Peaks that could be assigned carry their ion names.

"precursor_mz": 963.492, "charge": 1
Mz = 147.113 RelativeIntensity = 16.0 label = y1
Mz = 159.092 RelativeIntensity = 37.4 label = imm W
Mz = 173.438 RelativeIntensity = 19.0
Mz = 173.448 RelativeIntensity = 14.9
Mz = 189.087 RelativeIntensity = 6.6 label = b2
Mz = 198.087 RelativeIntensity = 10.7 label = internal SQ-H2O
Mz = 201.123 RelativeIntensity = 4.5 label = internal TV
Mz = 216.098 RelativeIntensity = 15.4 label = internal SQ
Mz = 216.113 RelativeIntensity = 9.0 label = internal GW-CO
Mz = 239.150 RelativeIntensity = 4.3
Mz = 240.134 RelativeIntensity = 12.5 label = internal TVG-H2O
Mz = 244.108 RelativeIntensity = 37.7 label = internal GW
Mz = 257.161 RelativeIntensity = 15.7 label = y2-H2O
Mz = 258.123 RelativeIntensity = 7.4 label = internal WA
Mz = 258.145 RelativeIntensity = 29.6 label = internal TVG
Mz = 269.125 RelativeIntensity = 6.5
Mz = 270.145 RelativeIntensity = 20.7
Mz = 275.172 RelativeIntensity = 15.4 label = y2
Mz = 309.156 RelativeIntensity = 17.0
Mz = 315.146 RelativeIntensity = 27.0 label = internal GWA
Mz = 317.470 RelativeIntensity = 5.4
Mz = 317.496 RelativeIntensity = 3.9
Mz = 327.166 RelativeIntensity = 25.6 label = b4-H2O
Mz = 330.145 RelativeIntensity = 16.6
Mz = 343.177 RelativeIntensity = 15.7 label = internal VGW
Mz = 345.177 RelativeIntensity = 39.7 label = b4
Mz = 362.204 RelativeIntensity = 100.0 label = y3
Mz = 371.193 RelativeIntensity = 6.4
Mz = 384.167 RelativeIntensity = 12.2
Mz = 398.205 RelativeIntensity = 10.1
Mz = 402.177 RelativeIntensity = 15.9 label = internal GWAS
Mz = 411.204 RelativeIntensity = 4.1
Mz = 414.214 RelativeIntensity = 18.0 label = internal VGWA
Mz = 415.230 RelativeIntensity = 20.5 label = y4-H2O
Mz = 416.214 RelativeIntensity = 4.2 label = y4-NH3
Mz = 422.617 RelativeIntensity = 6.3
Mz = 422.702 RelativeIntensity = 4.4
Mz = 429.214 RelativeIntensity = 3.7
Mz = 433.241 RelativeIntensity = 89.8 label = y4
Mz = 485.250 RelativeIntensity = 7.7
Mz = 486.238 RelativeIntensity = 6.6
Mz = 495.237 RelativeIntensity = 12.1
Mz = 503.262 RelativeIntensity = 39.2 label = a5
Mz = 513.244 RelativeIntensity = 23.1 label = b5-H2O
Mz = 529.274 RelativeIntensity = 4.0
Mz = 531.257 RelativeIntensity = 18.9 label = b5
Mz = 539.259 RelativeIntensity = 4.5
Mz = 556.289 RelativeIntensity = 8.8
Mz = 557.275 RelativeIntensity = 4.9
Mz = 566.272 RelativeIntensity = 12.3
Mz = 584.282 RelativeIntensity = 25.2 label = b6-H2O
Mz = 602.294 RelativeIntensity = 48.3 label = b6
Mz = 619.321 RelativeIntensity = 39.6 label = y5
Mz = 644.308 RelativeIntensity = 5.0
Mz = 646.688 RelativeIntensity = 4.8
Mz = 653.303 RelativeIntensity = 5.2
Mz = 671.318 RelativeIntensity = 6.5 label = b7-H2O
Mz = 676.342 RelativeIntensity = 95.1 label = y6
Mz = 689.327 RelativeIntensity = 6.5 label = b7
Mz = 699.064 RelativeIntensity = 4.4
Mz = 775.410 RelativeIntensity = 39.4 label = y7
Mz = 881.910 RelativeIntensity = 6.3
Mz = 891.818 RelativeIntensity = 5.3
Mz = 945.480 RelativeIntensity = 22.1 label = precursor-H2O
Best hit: STVGWASQK, probability 99%
Modified residues: none
Formula: C42H66N12O14
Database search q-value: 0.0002
Protein: Denticleless protein homolog (DTL, Q9NZJ0)
Taxon: Homo sapiens
Order taken from the database: S1-T2

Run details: The sample under study is from Homo sapiens. Take into account that no protease digestion was applied to these peptides. The peptides were measured on Orbitrap Fusion.